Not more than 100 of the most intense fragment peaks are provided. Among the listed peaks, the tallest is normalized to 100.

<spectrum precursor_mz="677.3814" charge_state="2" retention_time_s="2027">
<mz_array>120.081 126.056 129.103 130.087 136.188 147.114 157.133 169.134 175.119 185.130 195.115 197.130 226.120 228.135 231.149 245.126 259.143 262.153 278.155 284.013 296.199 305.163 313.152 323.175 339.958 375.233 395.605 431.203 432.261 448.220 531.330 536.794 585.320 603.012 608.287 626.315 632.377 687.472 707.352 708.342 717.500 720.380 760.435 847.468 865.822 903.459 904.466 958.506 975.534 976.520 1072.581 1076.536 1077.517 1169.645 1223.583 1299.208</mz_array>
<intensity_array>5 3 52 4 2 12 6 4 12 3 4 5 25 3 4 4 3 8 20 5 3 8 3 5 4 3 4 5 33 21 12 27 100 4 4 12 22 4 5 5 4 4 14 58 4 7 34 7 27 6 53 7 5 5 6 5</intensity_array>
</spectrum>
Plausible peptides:
  IAPPQSQTVGLSR (very high)
PTMs: none
Chemical formula: C58H100N18O19
Calculated monoisotopic mass: 1352.7412 Da
Precursor mass error: +5.2 ppm
Bond coverage: 11 of 12
Source protein: RAD50-interacting protein 1 (RINT1, Q6NUQ1)
Residues: 244-256
Fragment ions: 157.133 -> a2; 175.119 -> y1; 185.130 -> b2; 195.115 -> int PP; 226.120 -> int PQ; 245.126 -> y2-NH3; 262.153 -> y2; 313.152 -> int PQS; 323.175 -> int PPQ; 375.233 -> y3; 432.261 -> y4; 531.330 -> y5; 536.794 -> y10(2+); 585.320 -> y11(2+); 632.377 -> y6; 760.435 -> y7; 847.468 -> y8; 958.506 -> y9-NH3; 975.534 -> y9; 1072.581 -> y10; 1169.645 -> y11

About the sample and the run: Organism of origin: Homo sapiens. Fragmented by HCD.